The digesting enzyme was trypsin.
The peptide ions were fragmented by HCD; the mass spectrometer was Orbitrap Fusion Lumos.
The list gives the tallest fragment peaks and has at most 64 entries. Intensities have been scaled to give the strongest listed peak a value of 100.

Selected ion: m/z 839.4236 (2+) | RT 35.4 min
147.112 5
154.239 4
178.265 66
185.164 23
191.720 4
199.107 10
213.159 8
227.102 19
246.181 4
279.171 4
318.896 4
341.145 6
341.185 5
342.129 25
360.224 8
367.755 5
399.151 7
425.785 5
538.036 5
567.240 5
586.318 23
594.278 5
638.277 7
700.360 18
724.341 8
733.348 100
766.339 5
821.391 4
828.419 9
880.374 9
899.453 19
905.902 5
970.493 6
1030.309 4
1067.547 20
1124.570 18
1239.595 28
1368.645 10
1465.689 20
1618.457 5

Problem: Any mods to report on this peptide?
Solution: None to report.

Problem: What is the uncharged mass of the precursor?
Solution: Using (m/z − 1.00728) × 2, the mass is 1676.833 Da.

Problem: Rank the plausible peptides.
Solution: VIPEDGPAAQNPENVK
P(correct): 0.99

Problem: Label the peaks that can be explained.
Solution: 147.112 = y1, 246.181 = y2, 360.224 = y3, 586.318 = y5, 700.360 = y6, 828.419 = y7, 899.453 = y8, 970.493 = y9, 1067.547 = y10, 1124.570 = y11, 1239.595 = y12, 1368.645 = y13, 1465.689 = y14, 733.348 = y14²⁺, 213.159 = b2, 724.341 = y14-H2O²⁺, 185.164 = a2, 199.107 = int(PE-CO), 227.102 = int(PE), 341.145 = int(NPE), 342.129 = int(PED), 399.151 = int(PEDG), 567.240 = int(PEDGPA)